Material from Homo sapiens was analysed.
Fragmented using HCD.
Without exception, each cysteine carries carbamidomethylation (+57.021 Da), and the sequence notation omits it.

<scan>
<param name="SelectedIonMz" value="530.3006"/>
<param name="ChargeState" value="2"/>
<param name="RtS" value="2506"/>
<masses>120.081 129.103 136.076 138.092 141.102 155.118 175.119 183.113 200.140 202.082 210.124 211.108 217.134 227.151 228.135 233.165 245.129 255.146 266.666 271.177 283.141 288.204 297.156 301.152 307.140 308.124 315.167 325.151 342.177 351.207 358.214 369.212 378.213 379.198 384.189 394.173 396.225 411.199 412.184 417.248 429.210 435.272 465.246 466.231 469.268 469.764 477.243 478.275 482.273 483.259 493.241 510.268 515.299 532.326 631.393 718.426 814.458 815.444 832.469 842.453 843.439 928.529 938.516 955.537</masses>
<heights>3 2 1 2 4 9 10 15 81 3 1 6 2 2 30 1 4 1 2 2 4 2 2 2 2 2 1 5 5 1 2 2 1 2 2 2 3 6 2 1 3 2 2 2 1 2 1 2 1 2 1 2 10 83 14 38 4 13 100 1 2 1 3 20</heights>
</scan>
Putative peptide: NLNSVPFIR
Confidence: 0.99
Formula: C48H78N14O13 | Calculated mass: 1058.5873 Da | Mass error: -0.6 ppm | Bonds covered: 7 of 8 | Source protein: Oncostatin-M-specific receptor subunit beta (OSMR, Q99650) | Location: 199-207 | Observed mass: 1058.587 Da
Explained peaks: y7 (832.469); y4 (532.326); a2 (200.140); y6 (718.426); b2 (228.135); y5 (631.393); y7-NH3 (815.444); y4-NH3 (515.299); y1 (175.119); b4-H2O (411.199); b2-NH3 (211.108); b3-NH3 (325.151); b3 (342.177); y7-H2O (814.458); NSV-H2O internal (283.141); PF internal (245.129); NS internal (202.082); F immonium (120.081); b4 (429.210); y4^2+ (266.666); NSV internal (301.152); LNS-H2O internal (297.156); y3 (435.272); y2-NH3 (271.177); b4-NH3 (412.184); PFI internal (358.214); b5-H2O (510.268); y2 (288.204); PF-CO internal (217.134); LNS internal (315.167); b2-H2O (210.124); y6-NH3^2+ (351.207); y8-NH3 (928.529)